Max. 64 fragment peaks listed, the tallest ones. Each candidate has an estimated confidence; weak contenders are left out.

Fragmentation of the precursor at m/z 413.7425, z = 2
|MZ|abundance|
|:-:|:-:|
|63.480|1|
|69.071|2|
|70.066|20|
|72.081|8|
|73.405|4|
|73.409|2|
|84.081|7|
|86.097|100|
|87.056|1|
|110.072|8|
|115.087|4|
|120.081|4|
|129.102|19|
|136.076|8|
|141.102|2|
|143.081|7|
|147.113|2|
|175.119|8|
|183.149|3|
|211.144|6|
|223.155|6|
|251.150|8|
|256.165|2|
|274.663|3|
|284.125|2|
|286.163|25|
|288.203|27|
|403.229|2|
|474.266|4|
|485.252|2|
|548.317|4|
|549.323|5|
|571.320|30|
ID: AAIPADLR (confident, 99%)
Chemical formula: C36H63N11O11; Calculated monoisotopic mass: 825.4709 Da; Mass error: -0.5 ppm; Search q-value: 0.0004; Source protein: Aminopeptidase (NEMVEDRAFT_v1g240852, A7RUV9); Residues: 688-695; Organism: Nematostella vectensis; Observed mass: 825.470 Da; Order not fixed by the main ion series: none
Peak identities: 86.097 imm. L/I, 571.320 y5+, 288.203 y2+, 286.163 y5++, 70.066 imm. P, 175.119 y1+, 143.081 b2+, 211.144 internal-IP, 474.266 y4+, 115.087 a2+, 183.149 internal-IP-CO, 284.125 internal-PAD, 256.165 b3+, 403.229 y3+

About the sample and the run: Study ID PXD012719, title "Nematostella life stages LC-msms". The sample was taken from Nematostella vectensis. Protein cleavage by trypsin. The instrument was Q Exactive, and the fragmentation method was HCD.